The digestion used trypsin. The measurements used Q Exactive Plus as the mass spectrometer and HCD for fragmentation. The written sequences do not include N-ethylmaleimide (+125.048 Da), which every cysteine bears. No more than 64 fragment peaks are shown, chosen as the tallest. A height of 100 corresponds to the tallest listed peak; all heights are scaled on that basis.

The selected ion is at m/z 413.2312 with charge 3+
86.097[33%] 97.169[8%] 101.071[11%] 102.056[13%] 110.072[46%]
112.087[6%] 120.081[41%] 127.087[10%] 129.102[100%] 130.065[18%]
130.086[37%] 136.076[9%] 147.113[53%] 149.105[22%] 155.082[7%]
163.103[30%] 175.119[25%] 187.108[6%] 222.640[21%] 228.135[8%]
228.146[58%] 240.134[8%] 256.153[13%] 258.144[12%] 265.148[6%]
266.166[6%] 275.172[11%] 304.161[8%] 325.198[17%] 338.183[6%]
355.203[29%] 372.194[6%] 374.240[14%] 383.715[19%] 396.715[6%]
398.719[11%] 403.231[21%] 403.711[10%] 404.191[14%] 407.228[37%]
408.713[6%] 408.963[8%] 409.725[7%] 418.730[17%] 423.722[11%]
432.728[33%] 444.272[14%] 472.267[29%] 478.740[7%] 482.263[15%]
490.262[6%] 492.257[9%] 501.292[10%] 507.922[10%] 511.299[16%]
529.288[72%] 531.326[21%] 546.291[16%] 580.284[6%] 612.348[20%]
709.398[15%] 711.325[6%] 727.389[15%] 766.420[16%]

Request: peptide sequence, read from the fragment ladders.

The precursor appears at m/z 413.2312 with charge 3+; its neutral mass is 1236.672 Da.

y series, reading in from the C-terminus, initial value water plus a proton (19.018):
y1 147.113: +128.095 = K
y2 275.172: +128.059 = Q
y3 374.240: +99.068 = V
y4 511.299: +137.059 = H
y5 612.348: +101.049 = T
y6 709.398: +97.050 = P
y7 766.420: +57.022 = G
What is left from the last y ion to MH+: 471.26 = an unresolved gap

b ladder, starting at 1.007 for a proton, read from the N-terminus:
b2 228.146: +227.139 = possibly A + R, or L/I + N, or Q + V (order not shown)
b3 325.198: +97.052 = P
b4 472.267: +147.069 = F
b5 529.288: +57.021 = G
b7 727.389: +198.101 = possibly P + T (order not shown)

These singly charged ions give only part of the sequence: {227.139}PFGPTHVQK.

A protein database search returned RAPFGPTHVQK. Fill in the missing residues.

- RA: calculated 227.138, observed 227.139
The peptide's calculated mass is 1236.673 Da.

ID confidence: near certain
Ion assignments: {"101.071": "immonium Q", "110.072": "immonium H", "112.087": "immonium R-NH3", "120.081": "immonium F", "127.087": "GP-CO internal", "129.102": "y1-H2O", "130.086": "y1-NH3", "147.113": "y1", "155.082": "GP internal", "163.103": "b3(2+)", "228.135": "VQ internal", "228.146": "b2", "256.153": "y4(2+)", "258.144": "y2-NH3", "265.148": "b5(2+)", "275.172": "y2", "325.198": "b3", "338.183": "THV internal", "355.203": "y6(2+)", "374.240": "y3", "383.715": "y7(2+)", "407.228": "prec-H2O(3+)", "423.722": "b8-H2O(2+)", "432.728": "b8(2+)", "444.272": "a4", "472.267": "b4", "482.263": "b9(2+)", "501.292": "a5", "511.299": "y4", "529.288": "b5", "546.291": "b10(2+)", "612.348": "y5", "709.398": "y6", "727.389": "b7", "766.420": "y7"}